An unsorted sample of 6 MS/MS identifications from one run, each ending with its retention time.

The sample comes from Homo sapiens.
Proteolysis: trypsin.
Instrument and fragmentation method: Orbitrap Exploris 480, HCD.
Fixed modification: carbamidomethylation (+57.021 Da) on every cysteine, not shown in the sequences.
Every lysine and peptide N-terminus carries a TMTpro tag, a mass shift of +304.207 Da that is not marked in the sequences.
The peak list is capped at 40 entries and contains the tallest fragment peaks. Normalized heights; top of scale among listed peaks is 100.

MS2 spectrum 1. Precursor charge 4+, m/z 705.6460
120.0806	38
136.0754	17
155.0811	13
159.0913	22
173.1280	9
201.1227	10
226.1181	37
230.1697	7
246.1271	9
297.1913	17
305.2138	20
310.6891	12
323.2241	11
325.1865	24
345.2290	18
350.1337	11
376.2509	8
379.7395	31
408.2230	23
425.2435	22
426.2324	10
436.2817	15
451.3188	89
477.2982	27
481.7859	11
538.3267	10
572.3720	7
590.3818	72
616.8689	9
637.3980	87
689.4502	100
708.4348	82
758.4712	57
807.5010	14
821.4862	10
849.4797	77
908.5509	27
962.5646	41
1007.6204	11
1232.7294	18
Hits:
* ATLVCLISDFYPGAVTVAWK: 99%
Labelled peaks:
120.0806	38	Imm-F
136.0754	17	Imm-Y
155.0811	13	PG internal
159.0913	22	Imm-W
173.1280	9	IS-28 internal
201.1227	10	IS internal
226.1181	37	PGA internal
230.1697	7	?
246.1271	9	?
297.1913	17	?
305.2138	20	cleaved tag
310.6891	12	y2-17^2
323.2241	11	?
325.1865	24	PGAV internal
345.2290	18	?
350.1337	11	SDF internal
376.2509	8	b1
379.7395	31	?
408.2230	23	?
425.2435	22	?
426.2324	10	PGAVT internal
436.2817	15	?
451.3188	89	y1
477.2982	27	b2
481.7859	11	?
538.3267	10	?
572.3720	7	b3-18
590.3818	72	b3
616.8689	9	y9^2
637.3980	87	y2
689.4502	100	b4
708.4348	82	y3
758.4712	57	?
807.5010	14	y4
821.4862	10	a5
849.4797	77	b5
908.5509	27	y5
962.5646	41	b6
1007.6204	11	y6
1232.7294	18	y9
Eluted at 106.1 min

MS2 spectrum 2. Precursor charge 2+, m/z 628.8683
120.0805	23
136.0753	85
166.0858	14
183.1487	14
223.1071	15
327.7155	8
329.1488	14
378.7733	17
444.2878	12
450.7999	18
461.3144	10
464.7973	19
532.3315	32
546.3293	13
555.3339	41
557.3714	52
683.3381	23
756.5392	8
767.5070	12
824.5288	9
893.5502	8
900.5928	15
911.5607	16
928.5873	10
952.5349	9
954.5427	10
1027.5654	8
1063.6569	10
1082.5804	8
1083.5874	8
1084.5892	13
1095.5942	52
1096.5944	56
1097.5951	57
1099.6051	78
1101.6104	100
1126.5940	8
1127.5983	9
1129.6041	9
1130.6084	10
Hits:
* RLPIGSYF: 98%
Labelled peaks:
120.0805	23	Imm-F
136.0753	85	Imm-Y
166.0858	14	y1
183.1487	14	?
223.1071	15	?
327.7155	8	?
329.1488	14	y2
378.7733	17	?
444.2878	12	?
450.7999	18	?
461.3144	10	b1
464.7973	19	b6^2
532.3315	32	?
546.3293	13	b7^2
555.3339	41	?
557.3714	52	b2-17
683.3381	23	y6
756.5392	8	?
767.5070	12	b4-17
824.5288	9	b5-17
893.5502	8	?
900.5928	15	a6
911.5607	16	b6-17
928.5873	10	b6
952.5349	9	?
954.5427	10	?
1027.5654	8	?
1063.6569	10	?
1082.5804	8	?
1083.5874	8	?
1084.5892	13	?
1095.5942	52	?
1096.5944	56	?
1097.5951	57	?
1099.6051	78	?
1101.6104	100	?
1126.5940	8	?
1127.5983	9	?
1129.6041	9	?
1130.6084	10	?
Eluted at 85.2 min

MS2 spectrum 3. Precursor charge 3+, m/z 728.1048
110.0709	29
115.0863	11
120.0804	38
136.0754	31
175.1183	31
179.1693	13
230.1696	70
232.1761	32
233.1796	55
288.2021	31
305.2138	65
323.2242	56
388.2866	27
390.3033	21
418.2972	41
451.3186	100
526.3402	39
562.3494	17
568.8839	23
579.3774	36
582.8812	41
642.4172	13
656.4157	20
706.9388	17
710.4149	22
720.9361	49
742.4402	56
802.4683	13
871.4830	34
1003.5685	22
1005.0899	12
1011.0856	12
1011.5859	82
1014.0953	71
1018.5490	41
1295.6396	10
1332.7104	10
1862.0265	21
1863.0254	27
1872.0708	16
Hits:
* LKNSLFEYQK: 99%
Labelled peaks:
110.0709	29	?
115.0863	11	?
120.0804	38	Imm-F
136.0754	31	Imm-Y
175.1183	31	?
179.1693	13	?
230.1696	70	?
232.1761	32	?
233.1796	55	?
288.2021	31	?
305.2138	65	cleaved tag
323.2242	56	?
388.2866	27	?
390.3033	21	a1
418.2972	41	b1
451.3186	100	y1
526.3402	39	b4^2
562.3494	17	y2-17
568.8839	23	?
579.3774	36	y2
582.8812	41	b5^2
642.4172	13	?
656.4157	20	b6^2
706.9388	17	?
710.4149	22	?
720.9361	49	b7^2
742.4402	56	y3
802.4683	13	b8^2
871.4830	34	y4
1003.5685	22	?
1005.0899	12	?
1011.0856	12	?
1011.5859	82	?
1014.0953	71	?
1018.5490	41	y5
1295.6396	10	?
1332.7104	10	y8
1862.0265	21	?
1863.0254	27	?
1872.0708	16	?
Eluted at 73.6 min

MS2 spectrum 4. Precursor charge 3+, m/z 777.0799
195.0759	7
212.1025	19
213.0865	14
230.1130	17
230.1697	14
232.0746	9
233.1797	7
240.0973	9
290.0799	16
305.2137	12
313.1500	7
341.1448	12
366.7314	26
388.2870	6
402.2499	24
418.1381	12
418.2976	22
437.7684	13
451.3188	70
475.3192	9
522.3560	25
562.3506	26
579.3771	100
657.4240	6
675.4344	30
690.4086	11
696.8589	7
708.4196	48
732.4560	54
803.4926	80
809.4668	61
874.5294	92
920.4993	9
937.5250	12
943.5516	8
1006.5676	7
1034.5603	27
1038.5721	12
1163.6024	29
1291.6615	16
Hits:
* LGSLGAACEQTQTEGAK: 99%
Labelled peaks:
195.0759	7	?
212.1025	19	QT-18 internal
213.0865	14	?
230.1130	17	QT internal
230.1697	14	?
232.0746	9	AC internal
233.1797	7	?
240.0973	9	?
290.0799	16	CE internal
305.2137	12	cleaved tag
313.1500	7	?
341.1448	12	?
366.7314	26	?
388.2870	6	?
402.2499	24	?
418.1381	12	CEQ internal
418.2976	22	b1
437.7684	13	?
451.3188	70	y1
475.3192	9	b2
522.3560	25	y2
562.3506	26	b3
579.3771	100	y3
657.4240	6	b4-18
675.4344	30	b4
690.4086	11	y4-18
696.8589	7	?
708.4196	48	y4
732.4560	54	b5
803.4926	80	b6
809.4668	61	y5
874.5294	92	b7
920.4993	9	y6-17
937.5250	12	y6
943.5516	8	?
1006.5676	7	a8
1034.5603	27	b8
1038.5721	12	y7
1163.6024	29	b9
1291.6615	16	b10
Eluted at 66.9 min

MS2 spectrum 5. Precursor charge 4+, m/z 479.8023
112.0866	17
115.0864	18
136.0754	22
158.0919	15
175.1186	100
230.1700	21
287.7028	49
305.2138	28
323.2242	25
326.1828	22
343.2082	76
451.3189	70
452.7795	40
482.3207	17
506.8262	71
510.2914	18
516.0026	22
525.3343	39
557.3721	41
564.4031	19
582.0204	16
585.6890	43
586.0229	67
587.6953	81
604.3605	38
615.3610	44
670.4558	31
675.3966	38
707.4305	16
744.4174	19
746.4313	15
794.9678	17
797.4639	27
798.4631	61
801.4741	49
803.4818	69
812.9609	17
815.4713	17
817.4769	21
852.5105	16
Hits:
* LRLPLDKEPAR: 99%
Labelled peaks:
112.0866	17	Imm-R-17
115.0864	18	?
136.0754	22	?
158.0919	15	y1-17
175.1186	100	y1
230.1700	21	?
287.7028	49	b2^2
305.2138	28	cleaved tag
323.2242	25	?
326.1828	22	y3-17
343.2082	76	y3
451.3189	70	?
452.7795	40	y5^2
482.3207	17	b7^3
506.8262	71	b6^2
510.2914	18	y6^2
516.0026	22	?
525.3343	39	b8^3
557.3721	41	b2-17
564.4031	19	?
582.0204	16	?
585.6890	43	?
586.0229	67	?
587.6953	81	?
604.3605	38	?
615.3610	44	y8^2
670.4558	31	b3-17
675.3966	38	?
707.4305	16	?
744.4174	19	?
746.4313	15	?
794.9678	17	?
797.4639	27	?
798.4631	61	?
801.4741	49	?
803.4818	69	?
812.9609	17	?
815.4713	17	?
817.4769	21	?
852.5105	16	?
Eluted at 61.8 min

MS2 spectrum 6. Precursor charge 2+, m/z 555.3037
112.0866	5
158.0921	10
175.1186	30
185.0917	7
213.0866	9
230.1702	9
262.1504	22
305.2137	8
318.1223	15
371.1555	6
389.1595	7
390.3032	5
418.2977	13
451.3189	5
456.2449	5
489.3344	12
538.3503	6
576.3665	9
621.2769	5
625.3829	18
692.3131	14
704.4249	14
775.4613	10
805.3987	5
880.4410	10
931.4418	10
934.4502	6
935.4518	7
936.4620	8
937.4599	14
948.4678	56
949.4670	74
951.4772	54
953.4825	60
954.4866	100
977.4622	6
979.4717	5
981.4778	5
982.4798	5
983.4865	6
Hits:
* LASQACR: 99%
Labelled peaks:
112.0866	5	Imm-R-17
158.0921	10	y1-17
175.1186	30	y1
185.0917	7	?
213.0866	9	?
230.1702	9	?
262.1504	22	?
305.2137	8	cleaved tag
318.1223	15	y2-17
371.1555	6	?
389.1595	7	y3-17
390.3032	5	a1
418.2977	13	b1
451.3189	5	?
456.2449	5	?
489.3344	12	b2
538.3503	6	?
576.3665	9	b3
621.2769	5	y5
625.3829	18	?
692.3131	14	y6
704.4249	14	b4
775.4613	10	b5
805.3987	5	?
880.4410	10	?
931.4418	10	?
934.4502	6	?
935.4518	7	?
936.4620	8	?
937.4599	14	?
948.4678	56	?
949.4670	74	?
951.4772	54	?
953.4825	60	?
954.4866	100	?
977.4622	6	?
979.4717	5	?
981.4778	5	?
982.4798	5	?
983.4865	6	?
Eluted at 28.0 min